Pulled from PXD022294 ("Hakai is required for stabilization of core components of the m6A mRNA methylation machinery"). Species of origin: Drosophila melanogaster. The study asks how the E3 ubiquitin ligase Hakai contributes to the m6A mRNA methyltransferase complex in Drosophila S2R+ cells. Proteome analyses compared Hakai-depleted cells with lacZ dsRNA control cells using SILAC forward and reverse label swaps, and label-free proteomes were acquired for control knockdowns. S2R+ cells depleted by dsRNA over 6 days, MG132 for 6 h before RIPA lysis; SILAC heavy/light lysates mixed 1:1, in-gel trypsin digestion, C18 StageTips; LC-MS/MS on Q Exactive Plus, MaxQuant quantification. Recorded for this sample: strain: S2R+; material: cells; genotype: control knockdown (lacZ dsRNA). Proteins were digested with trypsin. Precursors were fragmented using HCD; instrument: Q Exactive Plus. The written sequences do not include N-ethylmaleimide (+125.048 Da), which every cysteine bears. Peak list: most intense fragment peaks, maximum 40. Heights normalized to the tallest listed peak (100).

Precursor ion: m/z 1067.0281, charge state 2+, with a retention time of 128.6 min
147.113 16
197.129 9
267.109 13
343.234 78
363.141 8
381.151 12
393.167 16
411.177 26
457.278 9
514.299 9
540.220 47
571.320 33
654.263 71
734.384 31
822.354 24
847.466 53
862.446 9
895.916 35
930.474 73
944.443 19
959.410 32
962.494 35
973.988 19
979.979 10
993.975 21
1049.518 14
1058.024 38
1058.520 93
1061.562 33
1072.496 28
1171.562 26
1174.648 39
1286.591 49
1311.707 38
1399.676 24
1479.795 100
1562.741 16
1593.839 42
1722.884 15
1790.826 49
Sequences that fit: {"WSHENPAHLVDIYGGNPVK": 0.99}
Modifications: none
Calculated monoisotopic mass: 2132.0439 Da
Mass error: -1.1 ppm
Matched intensity: 97%
Backbone bonds with an ion: 17 of 18
Neutral mass: 2132.042 Da
Order not shown by the fragments: P6-A7
Ions assigned: 147.113: y1, 197.129: internal-PV, 267.109: internal-HE, 343.234: y3, 363.141: internal-HEN-H2O, 381.151: internal-HEN, 393.167: b3-H2O, 411.177: b3, 457.278: y4, 514.299: y5, 540.220: b4, 571.320: y6, 654.263: b5, 734.384: y7, 822.354: b7, 847.466: y8, 895.916: b16++, 930.474: y17++, 944.443: b17++, 959.410: b8, 962.494: y9, 973.988: y18++, 993.975: b18++, 1058.024: prec-H2O++, 1058.520: prec-NH3++, 1061.562: y10, 1072.496: b9, 1171.562: b10, 1174.648: y11, 1286.591: b11, 1311.707: y12, 1399.676: b12, 1479.795: y14, 1562.741: b13, 1593.839: y15, 1722.884: y16, 1790.826: b16